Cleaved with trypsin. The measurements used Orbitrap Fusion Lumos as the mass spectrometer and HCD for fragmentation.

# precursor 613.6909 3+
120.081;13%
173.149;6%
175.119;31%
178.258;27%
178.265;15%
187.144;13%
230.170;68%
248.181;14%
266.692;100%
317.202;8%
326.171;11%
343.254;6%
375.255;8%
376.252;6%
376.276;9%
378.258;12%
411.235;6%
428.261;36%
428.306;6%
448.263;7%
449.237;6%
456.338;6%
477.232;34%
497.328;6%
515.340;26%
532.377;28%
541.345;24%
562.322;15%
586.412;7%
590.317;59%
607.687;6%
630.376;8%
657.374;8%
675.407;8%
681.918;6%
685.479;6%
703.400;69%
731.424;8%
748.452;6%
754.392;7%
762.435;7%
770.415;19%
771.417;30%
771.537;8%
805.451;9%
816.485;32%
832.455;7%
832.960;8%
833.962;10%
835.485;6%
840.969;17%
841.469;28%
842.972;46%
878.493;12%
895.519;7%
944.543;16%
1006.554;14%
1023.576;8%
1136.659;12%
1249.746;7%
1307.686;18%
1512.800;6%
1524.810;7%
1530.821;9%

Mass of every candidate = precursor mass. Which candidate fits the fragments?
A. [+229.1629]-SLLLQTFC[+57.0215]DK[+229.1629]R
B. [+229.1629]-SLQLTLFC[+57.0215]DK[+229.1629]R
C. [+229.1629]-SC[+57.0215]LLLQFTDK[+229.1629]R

Select C ([+229.1629]-SC[+57.0215]LLLQFTDK[+229.1629]R). Matching b and y ions: 6 for A, 6 for B and 17 for C.

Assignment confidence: 99%
Assigned peaks:
266.692	y2++
703.400	b4
230.170	tag ion
590.317	b3
477.232	b2
816.485	b5
175.119	y1
532.377	y2
1307.686	b9
944.543	b6
562.322	a3
1006.554	y6-NH3
120.081	Imm-F
1136.659	y7
878.493	y5-NH3
1023.576	y6
630.376	y3-NH3
317.202	b1
731.424	y4-NH3
675.407	a4
448.263	y5++
1249.746	y8
895.519	y5
748.452	y4
449.237	a2
681.918	y9++
607.687	parent-H2O+++